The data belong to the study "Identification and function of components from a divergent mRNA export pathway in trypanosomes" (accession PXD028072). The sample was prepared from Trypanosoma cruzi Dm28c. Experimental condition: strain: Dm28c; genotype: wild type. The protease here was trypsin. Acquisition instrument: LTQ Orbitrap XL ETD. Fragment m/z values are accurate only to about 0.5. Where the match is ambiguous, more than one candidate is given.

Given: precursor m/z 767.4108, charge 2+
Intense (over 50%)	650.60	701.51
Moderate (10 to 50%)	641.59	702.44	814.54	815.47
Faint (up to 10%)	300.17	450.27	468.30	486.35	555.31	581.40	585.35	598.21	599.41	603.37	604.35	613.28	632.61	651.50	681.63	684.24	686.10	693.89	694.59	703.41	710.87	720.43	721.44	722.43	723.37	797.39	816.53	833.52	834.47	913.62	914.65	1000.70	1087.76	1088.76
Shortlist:
#1 FSPDSSVIPLGSSIK (very high)
PTMs: none
Calculated monoisotopic mass: 1532.8086 Da
Error: -1.0 ppm
Intensity explained: 67%
Bonds covered: 6 of 14
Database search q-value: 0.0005
Protein's organism: Trypanosoma cruzi
Order not shown by the fragments: F1-S2, P3-D4, P9-K15
Explained peaks:
ion	m/z
b6-H2O	603.37
y13-H2O++	641.59
y13++	650.60
y7	701.51
b7	720.43
y8	814.54
b8	833.52
b8 isotope	834.47
y9	913.62
y9 isotope	914.65
y10	1000.70
y11	1087.76
y11 isotope	1088.76